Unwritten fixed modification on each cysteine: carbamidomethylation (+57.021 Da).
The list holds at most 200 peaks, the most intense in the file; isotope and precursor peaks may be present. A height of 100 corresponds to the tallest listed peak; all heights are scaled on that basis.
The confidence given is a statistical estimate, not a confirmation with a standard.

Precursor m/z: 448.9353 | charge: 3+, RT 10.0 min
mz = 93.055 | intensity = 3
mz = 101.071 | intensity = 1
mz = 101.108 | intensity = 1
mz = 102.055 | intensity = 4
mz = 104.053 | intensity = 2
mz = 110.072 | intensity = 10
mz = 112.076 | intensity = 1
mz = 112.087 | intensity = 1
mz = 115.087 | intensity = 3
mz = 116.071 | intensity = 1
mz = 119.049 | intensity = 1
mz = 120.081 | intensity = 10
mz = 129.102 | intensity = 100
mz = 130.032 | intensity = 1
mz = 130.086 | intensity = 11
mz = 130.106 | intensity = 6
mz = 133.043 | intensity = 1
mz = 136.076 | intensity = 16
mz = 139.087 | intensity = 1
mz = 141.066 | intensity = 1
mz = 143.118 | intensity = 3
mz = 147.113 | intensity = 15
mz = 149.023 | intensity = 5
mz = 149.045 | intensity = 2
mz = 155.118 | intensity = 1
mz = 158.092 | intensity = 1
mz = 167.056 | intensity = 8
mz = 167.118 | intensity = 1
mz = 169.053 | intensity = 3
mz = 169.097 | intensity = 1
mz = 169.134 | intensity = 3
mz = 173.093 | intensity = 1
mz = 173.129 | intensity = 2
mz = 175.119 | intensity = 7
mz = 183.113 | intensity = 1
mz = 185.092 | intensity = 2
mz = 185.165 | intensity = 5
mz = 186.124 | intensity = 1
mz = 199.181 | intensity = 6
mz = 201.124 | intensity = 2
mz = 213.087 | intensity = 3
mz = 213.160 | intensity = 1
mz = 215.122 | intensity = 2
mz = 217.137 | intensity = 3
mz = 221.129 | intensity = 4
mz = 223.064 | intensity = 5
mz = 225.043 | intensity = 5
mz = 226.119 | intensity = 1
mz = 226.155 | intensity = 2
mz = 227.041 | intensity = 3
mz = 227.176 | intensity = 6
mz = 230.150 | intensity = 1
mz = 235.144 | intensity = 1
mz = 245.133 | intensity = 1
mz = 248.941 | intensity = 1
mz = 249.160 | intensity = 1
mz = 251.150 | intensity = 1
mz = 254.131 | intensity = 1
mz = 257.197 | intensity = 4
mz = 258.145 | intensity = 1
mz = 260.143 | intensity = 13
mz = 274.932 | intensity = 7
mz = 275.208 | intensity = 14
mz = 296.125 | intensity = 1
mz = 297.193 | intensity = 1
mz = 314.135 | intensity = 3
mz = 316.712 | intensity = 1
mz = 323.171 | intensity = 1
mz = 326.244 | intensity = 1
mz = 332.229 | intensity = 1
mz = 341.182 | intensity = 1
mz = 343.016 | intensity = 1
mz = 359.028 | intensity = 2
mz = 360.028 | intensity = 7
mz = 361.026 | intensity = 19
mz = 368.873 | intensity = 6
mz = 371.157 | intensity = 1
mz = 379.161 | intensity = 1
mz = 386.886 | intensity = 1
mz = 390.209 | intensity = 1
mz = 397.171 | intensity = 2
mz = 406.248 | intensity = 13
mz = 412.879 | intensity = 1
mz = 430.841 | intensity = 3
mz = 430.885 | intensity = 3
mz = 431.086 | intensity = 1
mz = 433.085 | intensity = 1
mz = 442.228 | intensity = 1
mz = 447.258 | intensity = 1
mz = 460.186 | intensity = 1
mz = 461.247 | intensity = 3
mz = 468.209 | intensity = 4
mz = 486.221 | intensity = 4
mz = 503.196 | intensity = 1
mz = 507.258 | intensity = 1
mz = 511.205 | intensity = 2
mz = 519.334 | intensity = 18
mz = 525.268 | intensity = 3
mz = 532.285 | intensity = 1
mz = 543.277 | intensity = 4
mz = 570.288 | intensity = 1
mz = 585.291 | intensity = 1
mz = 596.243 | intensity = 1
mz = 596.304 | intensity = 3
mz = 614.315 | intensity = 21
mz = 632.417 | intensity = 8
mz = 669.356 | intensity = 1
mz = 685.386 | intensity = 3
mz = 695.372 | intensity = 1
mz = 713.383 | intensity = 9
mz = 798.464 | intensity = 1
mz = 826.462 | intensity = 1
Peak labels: 101.108 [a1], 104.053 [imm M], 129.102 [y1-H2O], 130.086 [y1-NH3], 130.106 [y1-H2O 13C], 147.113 [y1], 226.155 [b2], 257.197 [y2-H2O], 275.208 [y2], 296.125 [int. PDT-H2O], 314.135 [int. PDT], 316.712 [y5²⁺], 323.171 [b3-H2O], 326.244 [int. VII], 341.182 [b3], 406.248 [y3], 442.228 [b4], 486.221 [int. PDTTA], 519.334 [y4], 525.268 [b5-H2O], 543.277 [b5], 585.291 [int. PDTTAV], 596.304 [b6-H2O], 614.315 [b6], 632.417 [y5], 685.386 [a7], 695.372 [b7-H2O], 713.383 [b7], 826.462 [b8]
Candidate: KPDTTAVIIMKK 0.99
Modifications: none | Monoisotopic mass: 1343.7847 Da | Error: -0.4 ppm | Source protein: 60S ribosomal protein L38 (PF3D7_1130100, Q8II62) | Position in protein: 17-28 | Neutral mass: 1343.784 Da | Order not fixed by the main ion series: K1-P2

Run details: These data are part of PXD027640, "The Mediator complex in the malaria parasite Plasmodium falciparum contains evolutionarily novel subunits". The sample was obtained from Plasmodium falciparum 3D7. Recorded for this sample: strain: 3D7; genotype: PfMed31 HA-tagged; treatment: bait: PfMed31-HA. Proteins were cut into peptides with trypsin. The measurements were made on Q Exactive.